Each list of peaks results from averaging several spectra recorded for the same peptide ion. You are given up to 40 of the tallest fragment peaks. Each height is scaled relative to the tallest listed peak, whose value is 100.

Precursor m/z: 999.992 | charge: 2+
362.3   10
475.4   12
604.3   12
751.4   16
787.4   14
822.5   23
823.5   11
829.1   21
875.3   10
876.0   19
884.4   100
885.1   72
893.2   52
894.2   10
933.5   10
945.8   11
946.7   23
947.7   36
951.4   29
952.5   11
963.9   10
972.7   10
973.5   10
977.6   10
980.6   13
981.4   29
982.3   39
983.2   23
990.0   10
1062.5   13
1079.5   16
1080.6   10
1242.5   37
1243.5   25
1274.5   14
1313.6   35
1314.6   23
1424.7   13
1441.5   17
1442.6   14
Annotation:
- y3, 362.3
- y4, 475.4
- y5, 604.3
- y6, 751.4
- y7, 822.5
- y7 isotope, 823.5
- y14++, 829.1
- y15++, 893.2
- y8-H2O, 933.5
- y8, 951.4
- y8 isotope, 952.5
- y9-NH3, 1062.5
- y9, 1079.5
- y9 isotope, 1080.6
- y10, 1242.5
- y10 isotope, 1243.5
- y11, 1313.6
- y11 isotope, 1314.6
- y12-NH3, 1424.7
- y12, 1441.5
- y12 isotope, 1442.6
Candidates, best first:
1. VDQSQQAYQEAFEISKK: almost certain, 99%
Chemical formula: C87H135N23O31
Calculated monoisotopic mass: 1997.9694 Da
Share of listed intensity explained: 47%
From protein: 14-3-3 protein zeta/delta (Ywhaz, P63102)
Location: 142-158
Residues whose order the peaks leave open: V1-D2, S4-Q5, S15-K17

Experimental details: organism=Rattus norvegicus. Ion dissociation was performed by CID. MS2 resolution: low (0.5 m/z tolerance).